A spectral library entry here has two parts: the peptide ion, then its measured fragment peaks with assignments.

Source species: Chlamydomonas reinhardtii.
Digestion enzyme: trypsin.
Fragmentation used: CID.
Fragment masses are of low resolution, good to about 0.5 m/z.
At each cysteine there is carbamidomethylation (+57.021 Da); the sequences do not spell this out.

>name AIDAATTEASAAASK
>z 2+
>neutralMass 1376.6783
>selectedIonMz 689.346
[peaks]
680.5|100 (parent-H2O²⁺)
734.5|72 (y8)
671.4|67
672.3|61
936.4|40 (y10)
645.4|39
835.4|29 (y9)
735.5|24 (y8 M+1)
862.7|24
937.4|24 (y10 M+1)
605.3|22 (y7)
681.3|22
886.6|21
534.3|21 (y6)
543.3|18 (b6)
646.4|17
1007.6|16 (y11)
770.1|16
654.4|16
598.3|15
773.3|15 (b8)
673.4|15
442.2|14 (b5)
844.4|14 (b9)
644.3|14 (b7)
1193.6|14 (y13)
863.6|13
898.6|13
887.5|12
836.4|12 (y9 M+1)
626.3|12 (b7-H2O)
615.0|11
677.3|11
1144.5|10 (b13)
647.5|10
1073.5|10 (b12)
653.6|10
376.3|10 (y4)
329.2|10
606.3|9 (y7 M+1)
P(correct): 99%

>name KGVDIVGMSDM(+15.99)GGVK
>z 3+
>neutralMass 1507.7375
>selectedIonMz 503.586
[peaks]
356.2|100
281.1|85
709.3|84 (y7)
449.5|75 (y9²⁺)
669.4|69 (b7)
612.4|65 (b6)
486.3|64
513.3|61 (b5)
485.3|56
682.0|56 (b14²⁺)
440.4|53
495.0|38
494.0|38
492.0|37
622.3|37 (y6)
415.1|33
420.8|31 (y8²⁺)
411.3|30
355.2|29 (y7²⁺)
710.3|29 (y7 M+1)
879.4|28 (y9-H2O)
487.3|28
444.3|27 (b9²⁺)
897.3|27 (y9)
670.4|25 (b7 M+1)
800.4|24 (b8)
613.3|24 (b6 M+1)
632.4|23 (b13²⁺)
490.0|22
307.0|22 (b6²⁺)
282.1|20
416.2|20
400.7|19 (b8²⁺)
341.2|18
476.4|17
373.4|16
514.3|15 (b5 M+1)
357.3|14
459.3|14
482.4|14
P(correct): 99%

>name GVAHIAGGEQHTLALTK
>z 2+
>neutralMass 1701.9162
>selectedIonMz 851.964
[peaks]
834.4|100
1225.7|54 (y12)
833.5|41
1154.6|26 (y11)
835.4|26
1226.7|21 (y12 M+1)
478.3|16 (b5)
1095.5|15
671.9|15 (b14²⁺)
738.4|14 (y14²⁺)
1338.8|14 (y13)
842.7|14 (parent-H2O²⁺)
779.0|12 (b16²⁺)
728.5|12 (b15²⁺)
564.2|12
592.2|11
1155.7|11 (y11 M+1)
1097.6|11 (y10)
1096.5|10
549.3|10 (b6)
774.1|9 (y15²⁺)
1339.8|9 (y13 M+1)
1342.8|8 (b14)
660.3|7
547.1|7
739.0|7
450.2|7 (a5)
1271.7|7 (b13)
843.5|6
769.8|6
792.4|6 (b9)
548.2|6
816.4|6
365.2|6 (b4)
432.3|6 (y4)
817.5|6
589.3|5 (b7-NH3)
821.4|5
606.3|5 (b7)
1455.8|5 (b15)
P(correct): 99%

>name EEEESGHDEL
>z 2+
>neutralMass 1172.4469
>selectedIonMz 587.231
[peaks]
568.9|100
570.0|50
578.4|47 (parent-H2O²⁺)
1024.4|43 (b9-H2O)
657.3|40 (y6)
577.6|39
681.8|39
791.5|30
738.3|24
662.2|22
709.4|19
533.9|18
1025.3|16 (b9-H2O M+1)
561.2|16
499.0|16 (b4-H2O)
574.6|16
815.5|14
560.3|13
663.2|13
571.3|13
786.4|12 (y7)
370.1|12 (b3-H2O)
551.4|12
680.1|12
915.4|11 (y8)
241.0|11 (b2-H2O)
841.5|10
658.2|10 (y6 M+1)
732.3|10
528.3|10
575.4|10
521.8|9 (b9²⁺)
565.3|9
678.2|9
331.8|9
564.1|9
513.3|9 (y4)
259.1|9 (b2)
792.4|9
664.2|8
P(correct): 99%

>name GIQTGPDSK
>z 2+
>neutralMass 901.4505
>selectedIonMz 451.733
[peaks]
442.9|100 (parent-H2O²⁺)
366.6|28 (y7²⁺)
604.3|24 (y6)
442.0|14
503.2|14 (y5)
732.3|13 (y7)
434.0|13
632.9|12
433.0|11
367.2|10
400.2|10 (b4)
299.2|9 (b3)
357.7|8 (y7-H2O²⁺)
605.3|7 (y6 M+1)
396.6|6
609.0|5
733.3|5 (y7 M+1)
234.1|4 (y2)
293.0|4
171.0|4 (b2)
633.9|4
669.2|3 (b7)
397.4|3
143.0|3 (a2)
445.0|3
446.0|3
318.0|3
571.9|2
435.0|2
379.0|2
634.9|2
438.8|2
429.1|2
504.2|2 (y5 M+1)
415.4|2
323.0|2
382.1|2 (b4-H2O)
407.0|2
406.1|2
569.4|2
P(correct): 99%

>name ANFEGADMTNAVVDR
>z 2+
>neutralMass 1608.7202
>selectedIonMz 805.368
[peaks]
787.4|100
795.7|54
1020.5|48 (y9)
1148.6|43 (y11)
543.3|38
747.7|35
1336.7|33
774.4|32 (y7)
788.4|32
775.7|32
712.7|27
796.6|26
906.6|24
979.6|23
776.6|23
1277.6|22 (y12)
765.4|22
764.4|22
1247.7|21
1079.6|21
959.2|20
863.4|20
1021.5|20 (y9 M+1)
678.4|20
389.3|19 (y3)
905.5|19 (y8)
1078.6|19
751.1|19
677.4|19
786.4|18
783.7|18
1149.6|18 (y11 M+1)
766.5|18
603.5|17
488.3|17 (y4)
980.5|17
673.4|17 (y6)
1248.6|16
978.5|16
713.3|16
P(correct): 99%